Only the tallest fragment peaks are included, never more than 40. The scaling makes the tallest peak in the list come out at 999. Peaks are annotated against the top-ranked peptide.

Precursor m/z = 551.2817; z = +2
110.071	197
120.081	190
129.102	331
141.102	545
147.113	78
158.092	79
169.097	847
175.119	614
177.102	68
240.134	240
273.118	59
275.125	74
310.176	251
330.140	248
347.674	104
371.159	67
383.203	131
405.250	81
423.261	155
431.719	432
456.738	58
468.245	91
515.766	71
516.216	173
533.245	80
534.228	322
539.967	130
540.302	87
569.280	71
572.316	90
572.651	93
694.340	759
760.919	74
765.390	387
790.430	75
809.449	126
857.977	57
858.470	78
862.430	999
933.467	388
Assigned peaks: 147.113 is y1 +K, 468.245 is y4 +YSA, 694.340 is y6 +PE, 347.674 is y6(2+), 862.430 is y8 +PA, 431.719 is y8(2+), 933.467 is y9 +A, 515.766 is y10(2+) +P, 169.097 is b2 +AP, 240.134 is b3 +A, 129.102 is y1-H2O, 141.102 is a2
Peptide call: APAPAPEYSAK
How sure: 99%
Calculated monoisotopic mass: 1100.5502 Da; Mass error: -1.2 ppm; Bonds covered: 6 of 10; Protein: Secreted protein (Amuc_1986, B2UNT1); Organism: Akkermansia muciniphila; Neutral mass: 1100.549 Da; Peptide ends: one end was not made by the enzyme

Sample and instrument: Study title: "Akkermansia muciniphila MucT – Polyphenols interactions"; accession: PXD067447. Sample from Akkermansia muciniphila ATCC BAA-835. Sample conditions: strain: MucT (ATCC BAA-835); material: cells; medium: basal medium; treatment: vehicle control; time: 21 h. Cleavage enzyme: trypsin. Spectra were recorded on Orbitrap Exploris 480 using HCD fragmentation.